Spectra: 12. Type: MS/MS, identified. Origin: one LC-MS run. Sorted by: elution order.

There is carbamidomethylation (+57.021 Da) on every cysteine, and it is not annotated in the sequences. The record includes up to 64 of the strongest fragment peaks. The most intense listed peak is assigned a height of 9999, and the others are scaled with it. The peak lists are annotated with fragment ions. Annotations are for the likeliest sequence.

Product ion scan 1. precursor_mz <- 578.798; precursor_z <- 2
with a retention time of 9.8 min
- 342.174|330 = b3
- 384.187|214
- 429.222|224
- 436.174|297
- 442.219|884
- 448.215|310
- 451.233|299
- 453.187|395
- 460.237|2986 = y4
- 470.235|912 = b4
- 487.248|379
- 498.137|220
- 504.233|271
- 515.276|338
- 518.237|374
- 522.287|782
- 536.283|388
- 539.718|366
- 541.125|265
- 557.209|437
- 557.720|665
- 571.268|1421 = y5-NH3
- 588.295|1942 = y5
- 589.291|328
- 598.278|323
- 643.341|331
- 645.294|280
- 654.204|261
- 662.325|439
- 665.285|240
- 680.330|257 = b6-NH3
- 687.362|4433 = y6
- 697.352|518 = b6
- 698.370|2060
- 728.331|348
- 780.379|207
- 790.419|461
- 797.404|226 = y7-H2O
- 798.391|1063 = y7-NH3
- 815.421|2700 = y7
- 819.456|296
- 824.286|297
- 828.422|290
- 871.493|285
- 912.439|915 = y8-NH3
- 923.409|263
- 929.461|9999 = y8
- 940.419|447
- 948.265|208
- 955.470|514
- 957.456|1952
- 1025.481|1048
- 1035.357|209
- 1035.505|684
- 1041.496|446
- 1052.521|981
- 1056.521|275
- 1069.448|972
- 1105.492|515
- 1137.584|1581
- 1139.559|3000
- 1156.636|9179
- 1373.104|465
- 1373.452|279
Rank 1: NLNQVQPSEK
Chance of being right: 99%
Stretches of unproven order: N1-L2, P7-K10

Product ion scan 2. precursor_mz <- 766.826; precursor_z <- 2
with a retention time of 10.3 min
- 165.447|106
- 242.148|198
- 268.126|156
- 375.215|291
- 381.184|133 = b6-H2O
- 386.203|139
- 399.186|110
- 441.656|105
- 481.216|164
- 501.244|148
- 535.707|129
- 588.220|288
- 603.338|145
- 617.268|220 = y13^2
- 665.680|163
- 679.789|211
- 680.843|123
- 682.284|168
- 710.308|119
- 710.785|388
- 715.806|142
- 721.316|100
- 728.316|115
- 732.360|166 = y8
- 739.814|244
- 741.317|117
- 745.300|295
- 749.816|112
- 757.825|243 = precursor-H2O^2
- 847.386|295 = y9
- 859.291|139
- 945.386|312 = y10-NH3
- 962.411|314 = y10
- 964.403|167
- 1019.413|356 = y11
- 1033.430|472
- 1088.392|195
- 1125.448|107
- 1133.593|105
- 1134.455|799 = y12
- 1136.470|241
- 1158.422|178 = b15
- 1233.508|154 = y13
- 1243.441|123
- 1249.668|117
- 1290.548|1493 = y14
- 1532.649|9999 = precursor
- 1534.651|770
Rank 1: GGGAGVDGDDGGDGAVEK
Chance of being right: 90%
Stretches of unproven order: G1-A4, G11-A15, V16-K18

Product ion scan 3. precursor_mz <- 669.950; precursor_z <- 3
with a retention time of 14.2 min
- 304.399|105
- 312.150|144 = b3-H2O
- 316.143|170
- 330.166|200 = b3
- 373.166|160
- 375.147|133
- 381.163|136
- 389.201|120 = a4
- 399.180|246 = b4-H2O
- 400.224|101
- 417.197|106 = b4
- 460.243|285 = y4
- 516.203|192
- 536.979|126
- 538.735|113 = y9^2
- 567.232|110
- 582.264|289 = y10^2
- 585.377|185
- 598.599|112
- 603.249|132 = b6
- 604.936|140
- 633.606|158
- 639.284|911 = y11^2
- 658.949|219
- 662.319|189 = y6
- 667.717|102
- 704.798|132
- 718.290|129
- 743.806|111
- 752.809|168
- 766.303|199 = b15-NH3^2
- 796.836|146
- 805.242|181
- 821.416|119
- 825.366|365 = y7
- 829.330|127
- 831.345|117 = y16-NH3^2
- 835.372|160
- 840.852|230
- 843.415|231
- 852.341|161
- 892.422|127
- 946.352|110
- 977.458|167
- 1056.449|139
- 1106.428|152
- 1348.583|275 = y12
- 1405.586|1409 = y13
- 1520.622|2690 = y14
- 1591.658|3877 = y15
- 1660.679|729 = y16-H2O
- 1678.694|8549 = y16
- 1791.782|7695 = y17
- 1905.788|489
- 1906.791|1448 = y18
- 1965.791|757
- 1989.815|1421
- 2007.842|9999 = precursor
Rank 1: TDISADGANSNHYSDAVDR
Chance of being right: 99%
Stretches of unproven order: N11-H12, S14-D15, A16-R19

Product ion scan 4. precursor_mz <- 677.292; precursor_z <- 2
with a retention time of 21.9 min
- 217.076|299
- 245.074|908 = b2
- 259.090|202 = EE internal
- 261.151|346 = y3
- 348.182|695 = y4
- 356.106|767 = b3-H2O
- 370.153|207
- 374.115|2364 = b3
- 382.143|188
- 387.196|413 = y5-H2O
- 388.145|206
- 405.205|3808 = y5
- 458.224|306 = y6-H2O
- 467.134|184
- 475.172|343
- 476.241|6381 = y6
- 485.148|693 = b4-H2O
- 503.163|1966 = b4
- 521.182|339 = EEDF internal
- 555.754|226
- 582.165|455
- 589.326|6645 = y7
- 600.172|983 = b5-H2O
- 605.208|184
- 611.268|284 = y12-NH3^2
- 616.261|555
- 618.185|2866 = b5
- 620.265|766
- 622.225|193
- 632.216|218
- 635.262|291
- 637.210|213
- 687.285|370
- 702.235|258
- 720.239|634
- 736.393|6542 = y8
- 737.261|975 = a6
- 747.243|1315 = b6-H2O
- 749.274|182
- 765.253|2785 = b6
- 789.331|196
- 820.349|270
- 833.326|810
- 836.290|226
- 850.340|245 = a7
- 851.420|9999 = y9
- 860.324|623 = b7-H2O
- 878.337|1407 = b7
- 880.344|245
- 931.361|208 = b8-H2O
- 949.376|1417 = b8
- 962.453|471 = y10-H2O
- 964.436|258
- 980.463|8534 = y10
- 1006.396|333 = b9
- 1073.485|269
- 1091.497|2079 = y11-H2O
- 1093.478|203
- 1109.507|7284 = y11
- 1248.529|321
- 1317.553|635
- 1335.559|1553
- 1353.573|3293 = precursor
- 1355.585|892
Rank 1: DEEEDFIAGSGGK
Chance of being right: 99%
Stretches of unproven order: D1-E2, G11-K13

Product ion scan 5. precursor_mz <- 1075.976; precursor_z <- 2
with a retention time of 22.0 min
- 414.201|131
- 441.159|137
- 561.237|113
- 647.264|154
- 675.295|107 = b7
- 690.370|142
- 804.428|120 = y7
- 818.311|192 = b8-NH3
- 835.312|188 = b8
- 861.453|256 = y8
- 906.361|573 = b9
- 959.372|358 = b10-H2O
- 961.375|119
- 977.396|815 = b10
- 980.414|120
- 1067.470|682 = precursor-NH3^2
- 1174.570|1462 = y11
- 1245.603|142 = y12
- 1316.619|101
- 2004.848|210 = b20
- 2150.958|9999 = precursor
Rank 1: TASEATNCAAPDTGNMEVIAK
Chance of being right: 90%
Stretches of unproven order: T1-N7, P11-T13, N15-A20

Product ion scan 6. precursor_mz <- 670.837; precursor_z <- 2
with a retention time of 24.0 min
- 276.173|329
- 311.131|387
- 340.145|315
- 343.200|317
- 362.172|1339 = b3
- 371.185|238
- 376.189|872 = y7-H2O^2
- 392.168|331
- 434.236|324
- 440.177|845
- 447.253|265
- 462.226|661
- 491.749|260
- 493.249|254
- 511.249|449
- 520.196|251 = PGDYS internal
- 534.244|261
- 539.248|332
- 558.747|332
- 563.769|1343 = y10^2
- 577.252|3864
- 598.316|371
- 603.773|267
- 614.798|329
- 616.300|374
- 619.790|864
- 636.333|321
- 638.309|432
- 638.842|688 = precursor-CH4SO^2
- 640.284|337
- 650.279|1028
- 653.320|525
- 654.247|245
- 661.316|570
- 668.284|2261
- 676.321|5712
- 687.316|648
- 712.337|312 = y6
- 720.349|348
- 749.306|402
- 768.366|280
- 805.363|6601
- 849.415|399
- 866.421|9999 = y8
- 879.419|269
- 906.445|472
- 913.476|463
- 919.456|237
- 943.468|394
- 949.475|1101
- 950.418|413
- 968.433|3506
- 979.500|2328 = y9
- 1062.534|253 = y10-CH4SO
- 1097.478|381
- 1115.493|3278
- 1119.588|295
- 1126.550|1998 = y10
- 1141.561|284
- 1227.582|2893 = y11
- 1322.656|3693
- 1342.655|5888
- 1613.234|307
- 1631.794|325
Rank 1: ITM(ox)LPGDYSSIK
Chance of being right: 90%
Stretches of unproven order: P5-G6, D7-K12

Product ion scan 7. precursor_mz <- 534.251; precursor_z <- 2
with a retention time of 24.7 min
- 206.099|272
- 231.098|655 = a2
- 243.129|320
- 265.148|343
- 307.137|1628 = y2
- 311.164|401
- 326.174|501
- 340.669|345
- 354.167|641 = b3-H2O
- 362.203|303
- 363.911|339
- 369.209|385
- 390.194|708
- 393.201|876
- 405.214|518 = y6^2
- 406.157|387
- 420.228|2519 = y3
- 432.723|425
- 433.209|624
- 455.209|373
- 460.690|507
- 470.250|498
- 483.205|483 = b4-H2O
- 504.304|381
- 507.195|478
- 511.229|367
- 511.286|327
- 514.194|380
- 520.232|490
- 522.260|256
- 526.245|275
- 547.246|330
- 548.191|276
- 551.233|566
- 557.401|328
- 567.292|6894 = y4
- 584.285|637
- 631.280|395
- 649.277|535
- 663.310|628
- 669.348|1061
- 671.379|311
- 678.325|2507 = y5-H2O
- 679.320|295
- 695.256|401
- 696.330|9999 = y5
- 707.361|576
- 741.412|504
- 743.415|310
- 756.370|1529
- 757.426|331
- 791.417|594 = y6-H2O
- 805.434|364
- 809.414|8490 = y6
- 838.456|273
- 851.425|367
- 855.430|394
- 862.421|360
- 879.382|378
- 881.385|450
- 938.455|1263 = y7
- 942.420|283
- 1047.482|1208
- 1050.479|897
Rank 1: EEIEFICK
Chance of being right: 99%
Stretches of unproven order: C7-K8

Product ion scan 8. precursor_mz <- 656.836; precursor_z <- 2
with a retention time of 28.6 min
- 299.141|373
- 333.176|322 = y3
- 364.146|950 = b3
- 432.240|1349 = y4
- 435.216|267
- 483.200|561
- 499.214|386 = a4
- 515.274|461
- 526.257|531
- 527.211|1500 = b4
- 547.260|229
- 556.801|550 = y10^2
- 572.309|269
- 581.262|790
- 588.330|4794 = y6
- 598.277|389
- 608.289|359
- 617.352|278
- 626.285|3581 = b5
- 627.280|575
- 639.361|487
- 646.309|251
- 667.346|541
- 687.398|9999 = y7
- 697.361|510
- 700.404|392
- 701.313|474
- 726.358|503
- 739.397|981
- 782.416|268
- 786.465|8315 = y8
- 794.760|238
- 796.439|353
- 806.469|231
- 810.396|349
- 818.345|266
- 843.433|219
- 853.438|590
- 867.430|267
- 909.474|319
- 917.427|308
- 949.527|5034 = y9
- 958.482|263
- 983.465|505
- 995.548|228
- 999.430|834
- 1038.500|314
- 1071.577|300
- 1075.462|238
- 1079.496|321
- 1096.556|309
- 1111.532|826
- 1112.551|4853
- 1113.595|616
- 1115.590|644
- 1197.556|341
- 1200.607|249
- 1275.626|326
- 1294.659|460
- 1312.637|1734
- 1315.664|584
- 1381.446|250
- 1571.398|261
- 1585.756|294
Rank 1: AEYYVVGVVEGK
Chance of being right: 99%
Stretches of unproven order: A1-E2, G7-V8, E10-K12

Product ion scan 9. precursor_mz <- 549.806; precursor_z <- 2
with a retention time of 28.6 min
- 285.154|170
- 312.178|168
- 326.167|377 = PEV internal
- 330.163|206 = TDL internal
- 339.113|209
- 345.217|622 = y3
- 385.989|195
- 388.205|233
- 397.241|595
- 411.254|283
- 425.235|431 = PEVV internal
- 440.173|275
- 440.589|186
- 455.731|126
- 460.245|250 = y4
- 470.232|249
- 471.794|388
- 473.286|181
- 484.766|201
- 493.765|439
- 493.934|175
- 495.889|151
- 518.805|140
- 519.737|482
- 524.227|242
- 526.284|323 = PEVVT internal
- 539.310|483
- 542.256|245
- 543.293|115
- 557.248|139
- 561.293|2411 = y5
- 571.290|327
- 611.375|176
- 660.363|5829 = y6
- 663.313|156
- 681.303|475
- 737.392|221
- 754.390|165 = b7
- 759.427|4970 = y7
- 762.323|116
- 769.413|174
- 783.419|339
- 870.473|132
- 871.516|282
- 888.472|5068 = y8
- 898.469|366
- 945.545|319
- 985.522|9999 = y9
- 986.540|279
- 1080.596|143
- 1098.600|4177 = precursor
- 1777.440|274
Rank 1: LPEVVTDLGR
Chance of being right: 99%
Stretches of unproven order: L8-R10

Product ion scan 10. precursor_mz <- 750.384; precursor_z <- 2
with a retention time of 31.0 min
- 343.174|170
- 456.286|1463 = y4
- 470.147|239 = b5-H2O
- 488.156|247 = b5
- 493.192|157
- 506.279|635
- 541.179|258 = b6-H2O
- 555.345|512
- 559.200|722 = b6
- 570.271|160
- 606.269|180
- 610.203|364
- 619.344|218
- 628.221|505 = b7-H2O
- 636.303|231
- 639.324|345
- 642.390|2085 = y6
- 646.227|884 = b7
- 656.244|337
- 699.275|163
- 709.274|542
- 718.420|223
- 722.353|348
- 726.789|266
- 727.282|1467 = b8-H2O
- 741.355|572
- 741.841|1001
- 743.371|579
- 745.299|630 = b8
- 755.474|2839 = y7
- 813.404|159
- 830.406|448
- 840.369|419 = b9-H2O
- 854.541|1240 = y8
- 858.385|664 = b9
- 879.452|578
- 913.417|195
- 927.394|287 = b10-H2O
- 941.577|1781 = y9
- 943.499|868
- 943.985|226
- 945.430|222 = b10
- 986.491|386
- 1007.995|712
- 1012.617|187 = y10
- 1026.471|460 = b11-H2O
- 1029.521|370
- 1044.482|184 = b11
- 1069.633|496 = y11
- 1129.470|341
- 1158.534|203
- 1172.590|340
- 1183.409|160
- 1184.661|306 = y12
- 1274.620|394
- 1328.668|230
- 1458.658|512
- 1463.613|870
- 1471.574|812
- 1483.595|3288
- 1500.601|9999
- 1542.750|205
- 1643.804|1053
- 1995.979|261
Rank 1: EADDGASVISVPLAR
Chance of being right: 99%
Stretches of unproven order: E1-D3, P12-R15

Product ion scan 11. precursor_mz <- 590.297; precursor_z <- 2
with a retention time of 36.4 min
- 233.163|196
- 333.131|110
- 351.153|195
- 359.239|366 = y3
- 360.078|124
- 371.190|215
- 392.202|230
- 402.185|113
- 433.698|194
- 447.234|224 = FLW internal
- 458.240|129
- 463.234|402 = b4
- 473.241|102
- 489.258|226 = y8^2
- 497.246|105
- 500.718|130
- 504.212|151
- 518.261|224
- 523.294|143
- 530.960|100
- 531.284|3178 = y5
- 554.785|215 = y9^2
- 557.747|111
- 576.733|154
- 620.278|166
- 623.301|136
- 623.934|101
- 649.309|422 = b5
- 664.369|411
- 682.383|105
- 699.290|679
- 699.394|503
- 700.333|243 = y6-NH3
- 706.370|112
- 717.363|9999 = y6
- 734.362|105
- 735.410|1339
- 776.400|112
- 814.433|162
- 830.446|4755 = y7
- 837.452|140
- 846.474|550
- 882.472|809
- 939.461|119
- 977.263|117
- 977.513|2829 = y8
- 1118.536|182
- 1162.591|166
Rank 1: AMFLWGDAIR
Chance of being right: 99%
Stretches of unproven order: G6-D7, A8-R10

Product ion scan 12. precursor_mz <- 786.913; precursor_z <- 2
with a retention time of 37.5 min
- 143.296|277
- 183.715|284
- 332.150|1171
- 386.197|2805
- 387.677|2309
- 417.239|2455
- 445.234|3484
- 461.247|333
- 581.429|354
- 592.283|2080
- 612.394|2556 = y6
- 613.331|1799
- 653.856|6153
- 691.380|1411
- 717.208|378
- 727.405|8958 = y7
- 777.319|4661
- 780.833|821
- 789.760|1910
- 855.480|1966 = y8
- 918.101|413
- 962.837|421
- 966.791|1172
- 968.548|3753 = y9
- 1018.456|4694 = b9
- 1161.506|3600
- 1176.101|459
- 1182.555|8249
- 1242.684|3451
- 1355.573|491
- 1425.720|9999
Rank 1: FPSLCLQDGPLGLR
Chance of being right: 90%
Stretches of unproven order: F1-C5, P10-R14

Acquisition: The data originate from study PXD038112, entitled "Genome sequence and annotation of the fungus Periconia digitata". Biological source: Periconia digitata. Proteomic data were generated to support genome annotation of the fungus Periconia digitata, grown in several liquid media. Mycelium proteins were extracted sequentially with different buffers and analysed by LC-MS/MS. Experimental condition: strain: Y3 (CNCM I-4278); material: mycelium. The peptides result from digestion with trypsin. Mass spectrometer used: timsTOF Pro.